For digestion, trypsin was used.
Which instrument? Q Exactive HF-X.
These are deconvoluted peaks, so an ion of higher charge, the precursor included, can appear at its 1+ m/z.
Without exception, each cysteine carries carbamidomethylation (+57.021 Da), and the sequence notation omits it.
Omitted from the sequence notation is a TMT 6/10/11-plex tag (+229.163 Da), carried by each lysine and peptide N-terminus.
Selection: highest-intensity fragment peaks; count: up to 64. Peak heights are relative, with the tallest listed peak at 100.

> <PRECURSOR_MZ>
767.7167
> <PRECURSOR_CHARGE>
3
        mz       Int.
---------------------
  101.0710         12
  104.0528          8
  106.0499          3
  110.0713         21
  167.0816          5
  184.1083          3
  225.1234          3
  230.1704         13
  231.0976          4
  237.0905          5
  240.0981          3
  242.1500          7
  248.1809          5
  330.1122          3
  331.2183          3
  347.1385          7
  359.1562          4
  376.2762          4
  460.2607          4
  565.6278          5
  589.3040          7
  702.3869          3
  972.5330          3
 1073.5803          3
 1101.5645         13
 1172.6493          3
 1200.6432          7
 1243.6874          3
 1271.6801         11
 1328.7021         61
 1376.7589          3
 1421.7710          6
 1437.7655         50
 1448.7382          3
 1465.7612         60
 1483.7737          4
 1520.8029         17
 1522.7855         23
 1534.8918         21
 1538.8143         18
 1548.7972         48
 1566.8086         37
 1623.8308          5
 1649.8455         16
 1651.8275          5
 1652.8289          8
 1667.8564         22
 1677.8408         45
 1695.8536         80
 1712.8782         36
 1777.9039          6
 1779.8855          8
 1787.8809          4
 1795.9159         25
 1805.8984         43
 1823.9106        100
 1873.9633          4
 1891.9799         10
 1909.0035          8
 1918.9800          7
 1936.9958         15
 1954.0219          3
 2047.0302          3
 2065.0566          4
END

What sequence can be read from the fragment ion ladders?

A neutral mass of 2300.128 Da follows from the precursor at m/z 767.7167 with charge 3+.

From the N-terminus, the b series, with one proton (1.007) as its origin:
b1 331.2183: +330.2110 = T with the terminal +229.16
b2 460.2607: +129.0424 = E
b3 589.3040: +129.0433 = E
b4 702.3869: +113.0829 = L/I
b6 972.5330: +270.1461 = a gap consistent with N + R
b8 1200.6432: +228.1102 = a gap consistent with D + L/I, or E + V, or M + P
b9 1271.6801: +71.0369 = A
b10 1328.7021: +57.0220 = G
b11 1465.7612: +137.0591 = H
b12 1566.8086: +101.0474 = T
b13 1695.8536: +129.0450 = E
b14 1823.9106: +128.0570 = Q
b15 1936.9958: +113.0852 = L/I
b16 2065.0566: +128.0608 = Q
Gap from the last b ion to MH+ - H2O: 218.07 = a gap consistent with A + M(+15.99), or M + S

Combined: TEEL[gap 270.1461][gap 228.1102]AGHTEQLQ[gap 218.07]. These steps give only the mass of each gap. Leu and Ile weigh the same, so both are written L.

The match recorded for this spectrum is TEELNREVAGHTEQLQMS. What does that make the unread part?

NR weighs 270.144, for the gap of 270.1461.
EV weighs 228.111, for the gap of 228.1102.
MS weighs 218.073, for the gap of 218.07.
Peptide mass: 2300.127 Da (calculated).

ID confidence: 99%
Peak assignments:
immonium Q 101.0710
immonium M 104.0528
y1 106.0499
immonium H 110.0713
cleaved tag 230.1704
int TE 231.0976
y2 237.0905
int QL 242.1500
b1 331.2183
y3-18 347.1385
int TEQ 359.1562
b2 460.2607
b3 589.3040
b4 702.3869
b6 972.5330
a8 1172.6493
b8 1200.6432
a9 1243.6874
b9 1271.6801
b10 1328.7021
a11 1437.7655
b11-17 1448.7382
b11 1465.7612
a12 1538.8143
b12-18 1548.7972
b12 1566.8086
a13 1667.8564
b13-18 1677.8408
b13 1695.8536
a14 1795.9159
b14-18 1805.8984
b14 1823.9106
a15 1909.0035
b15-18 1918.9800
b15 1936.9958
b16-18 2047.0302
b16 2065.0566